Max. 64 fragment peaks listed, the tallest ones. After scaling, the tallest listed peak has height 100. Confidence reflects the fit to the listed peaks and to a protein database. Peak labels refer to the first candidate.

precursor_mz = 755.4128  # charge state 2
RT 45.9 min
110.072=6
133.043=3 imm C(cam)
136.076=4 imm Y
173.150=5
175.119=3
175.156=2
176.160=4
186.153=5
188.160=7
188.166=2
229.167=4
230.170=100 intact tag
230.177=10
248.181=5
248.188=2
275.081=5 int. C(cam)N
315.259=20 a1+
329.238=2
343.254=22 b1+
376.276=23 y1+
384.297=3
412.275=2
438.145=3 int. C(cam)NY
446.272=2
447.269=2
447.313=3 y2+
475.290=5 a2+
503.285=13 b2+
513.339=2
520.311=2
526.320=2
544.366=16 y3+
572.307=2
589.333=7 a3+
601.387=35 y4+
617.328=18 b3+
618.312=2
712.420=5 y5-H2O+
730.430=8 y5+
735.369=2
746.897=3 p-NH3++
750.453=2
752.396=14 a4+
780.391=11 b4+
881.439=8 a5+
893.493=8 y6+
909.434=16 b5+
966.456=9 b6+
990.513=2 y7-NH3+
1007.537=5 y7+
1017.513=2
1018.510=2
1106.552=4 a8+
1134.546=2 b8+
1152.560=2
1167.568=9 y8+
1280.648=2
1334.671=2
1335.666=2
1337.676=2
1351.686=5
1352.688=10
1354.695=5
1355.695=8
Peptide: (tmt)-IC(cam)NYEGPAK(tmt)
Match confidence: near certain, 99%
Calculated monoisotopic mass: 1508.8063 Da | Error: +3.1 ppm | From protein: Nuclear factor NF-kappa-B p100 subunit (NFKB2, Q00653) | Species: Homo sapiens | Order not fixed by the main ion series: none

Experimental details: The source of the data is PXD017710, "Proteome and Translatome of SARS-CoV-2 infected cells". Taxon: Homo sapiens. Recorded for this sample: run type: fraction series; material: cells; fraction: 4. Proteins were proteolysed with trypsin. MS2 spectra: HCD, acquired on Q Exactive HF.